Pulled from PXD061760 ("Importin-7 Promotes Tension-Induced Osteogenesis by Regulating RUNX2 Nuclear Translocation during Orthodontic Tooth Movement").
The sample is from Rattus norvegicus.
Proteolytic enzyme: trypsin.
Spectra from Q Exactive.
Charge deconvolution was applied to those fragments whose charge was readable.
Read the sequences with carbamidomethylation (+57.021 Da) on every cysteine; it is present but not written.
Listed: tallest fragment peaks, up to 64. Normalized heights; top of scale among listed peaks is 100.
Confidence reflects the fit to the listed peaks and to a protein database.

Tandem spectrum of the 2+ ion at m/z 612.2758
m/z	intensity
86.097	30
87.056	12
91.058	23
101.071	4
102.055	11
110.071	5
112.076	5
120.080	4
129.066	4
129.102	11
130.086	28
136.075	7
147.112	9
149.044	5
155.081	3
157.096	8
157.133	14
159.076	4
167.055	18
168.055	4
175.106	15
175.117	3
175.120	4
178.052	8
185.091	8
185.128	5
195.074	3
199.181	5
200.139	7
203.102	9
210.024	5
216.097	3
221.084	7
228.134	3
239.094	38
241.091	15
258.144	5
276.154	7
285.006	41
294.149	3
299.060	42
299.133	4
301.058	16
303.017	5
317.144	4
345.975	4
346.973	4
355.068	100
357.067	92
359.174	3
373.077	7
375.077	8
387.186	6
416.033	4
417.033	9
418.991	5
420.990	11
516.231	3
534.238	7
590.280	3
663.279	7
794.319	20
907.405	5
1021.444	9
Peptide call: TTNLMEEEEK
P(correct): 99%
Mods: none
Theoretical neutral mass: 1222.5387 Da
Error: -1.4 ppm
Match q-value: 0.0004
Protein: Myosin-9 (Myh9, A0A8J8XU90)
Residues: 1026-1035
Observed mass: 1222.537 Da
Peak assignments: 86.097 imm. L/I, 87.056 imm. N, 102.055 imm. E, 129.102 y1-18, 130.086 y1-17, 147.112 y1, 175.106 a2, 185.091 b2-18, 203.102 b2, 258.144 y2-18, 276.154 y2, 299.133 b3-18, 317.144 b3, 359.174 internal-NLM, 387.186 y3-18, 516.231 y4-18, 534.238 y4, 663.279 y5, 794.319 y6, 907.405 y7, 1021.444 y8